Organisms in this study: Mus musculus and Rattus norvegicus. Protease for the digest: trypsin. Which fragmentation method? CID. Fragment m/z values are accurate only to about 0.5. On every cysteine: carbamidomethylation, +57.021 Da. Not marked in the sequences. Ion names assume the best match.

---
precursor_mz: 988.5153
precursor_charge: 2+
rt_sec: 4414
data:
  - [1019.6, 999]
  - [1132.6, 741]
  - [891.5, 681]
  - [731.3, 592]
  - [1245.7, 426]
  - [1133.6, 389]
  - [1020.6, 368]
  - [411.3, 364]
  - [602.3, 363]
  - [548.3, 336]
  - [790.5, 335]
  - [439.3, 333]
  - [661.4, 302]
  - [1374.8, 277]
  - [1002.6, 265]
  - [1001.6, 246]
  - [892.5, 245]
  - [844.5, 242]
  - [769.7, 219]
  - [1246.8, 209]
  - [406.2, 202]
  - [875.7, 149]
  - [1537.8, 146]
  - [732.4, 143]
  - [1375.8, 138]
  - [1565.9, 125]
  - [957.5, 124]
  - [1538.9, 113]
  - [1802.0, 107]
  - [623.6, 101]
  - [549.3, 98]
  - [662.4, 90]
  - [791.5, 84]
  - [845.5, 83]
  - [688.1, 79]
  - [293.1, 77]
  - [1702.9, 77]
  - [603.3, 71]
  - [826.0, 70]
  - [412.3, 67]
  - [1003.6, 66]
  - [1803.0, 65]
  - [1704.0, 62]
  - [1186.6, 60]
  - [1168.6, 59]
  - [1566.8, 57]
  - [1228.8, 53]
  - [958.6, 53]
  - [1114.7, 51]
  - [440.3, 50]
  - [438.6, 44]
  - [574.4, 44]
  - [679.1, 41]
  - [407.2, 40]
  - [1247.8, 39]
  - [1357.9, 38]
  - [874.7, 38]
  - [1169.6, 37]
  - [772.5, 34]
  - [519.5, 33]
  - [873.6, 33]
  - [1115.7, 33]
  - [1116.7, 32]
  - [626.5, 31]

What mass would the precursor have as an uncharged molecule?
First m/z − 1.00728, then × 2: 1975.016 Da.

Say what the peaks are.
* 1019.6 = y8
* 1132.6 = y9
* 891.5 = y7
* 731.3 = b6
* 1245.7 = y10
* 1133.6 = y9 isotope
* 1020.6 = y8 isotope
* 411.3 = y3
* 602.3 = b5
* 548.3 = y4
* 790.5 = y6
* 439.3 = b4
* 661.4 = y5
* 1374.8 = y11
* 1002.6 = y8-NH3
* 1001.6 = y8-H2O
* 892.5 = y7 isotope
* 844.5 = b7
* 769.7 = y12++
* 1246.8 = y10 isotope
* 875.7 = y14++
* 1537.8 = y12
* 732.4 = b6 isotope
* 1375.8 = y11 isotope
* 1565.9 = b13
* 957.5 = b8
* 1538.9 = y12 isotope
* 1802.0 = b15
* 623.6 = y10++
* 549.3 = y4 isotope
* 662.4 = y5 isotope
* 791.5 = y6 isotope
* 845.5 = b7 isotope
* 688.1 = y11++
* 1702.9 = b14
* 603.3 = b5 isotope
* 826.0 = y13++
* 412.3 = y3 isotope
* 1003.6 = y8-NH3 isotope
* 1803.0 = b15 isotope
* 1704.0 = b14 isotope
* 1186.6 = b10
* 1168.6 = b10-H2O
* 1566.8 = b13 isotope
* 1228.8 = y10-NH3
* 958.6 = b8 isotope
* 1114.7 = y9-H2O
* 440.3 = b4 isotope
* 574.4 = a5
* 1357.9 = y11-NH3
* 772.5 = y6-H2O
* 873.6 = y7-H2O

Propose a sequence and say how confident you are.
(pyro)-QDVIYELIQTELHHVR
Conf.: almost certain

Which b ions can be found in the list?
b4, b5, b6, b7, b8, b10, b13, b14 and b15.

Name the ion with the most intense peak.
The identity of the m/z 1019.6 peak is y8: the last 8 residues (QTELHHVR), charge 1+.

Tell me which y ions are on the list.
y3, y4, y5, y6, y7, y8, y9, y10, y11, y12, y13 and y14.